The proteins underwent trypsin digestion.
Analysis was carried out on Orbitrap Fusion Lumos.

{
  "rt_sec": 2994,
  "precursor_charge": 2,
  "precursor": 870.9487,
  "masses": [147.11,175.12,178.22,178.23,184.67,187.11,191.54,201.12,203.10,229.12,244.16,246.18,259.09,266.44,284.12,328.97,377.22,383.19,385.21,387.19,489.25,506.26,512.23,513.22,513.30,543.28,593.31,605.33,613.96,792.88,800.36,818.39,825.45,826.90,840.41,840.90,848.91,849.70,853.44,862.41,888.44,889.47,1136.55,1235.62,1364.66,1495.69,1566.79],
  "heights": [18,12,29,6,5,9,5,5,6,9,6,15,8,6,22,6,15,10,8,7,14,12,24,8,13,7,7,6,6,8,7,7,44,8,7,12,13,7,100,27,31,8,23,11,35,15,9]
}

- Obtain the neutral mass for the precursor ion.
  It comes to 1739.883 Da, via (m/z − 1.00728) × 2.

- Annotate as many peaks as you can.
  147.11 = y1 +K, 246.18 = y2 +V, 377.22 = y3 +M, 506.26 = y4 +E, 605.33 = y5 +V, 888.44 = y8 +PGE, 792.88 = y16^2, 387.19 = b3 +RTE, 543.28 = b5 +GV, 853.44 = b9, 1136.55 = b12 +PGE, 1235.62 = b13 +V, 1364.66 = b14 +E, 1495.69 = b15 +M, 1566.79 = y16-H2O, 825.45 = a9, 862.41 = precursor-NH3^2, 201.12 = int(EV-CO), 229.12 = int(EV), 284.12 = int(PGE), 383.19 = int(VPGE), 512.23 = int(PGEVE)

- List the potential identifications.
  RTEGVGPGVPGEVEMVK (confidence 0.99)

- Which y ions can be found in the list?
  y1, y2, y3, y4, y5, y8 and y16.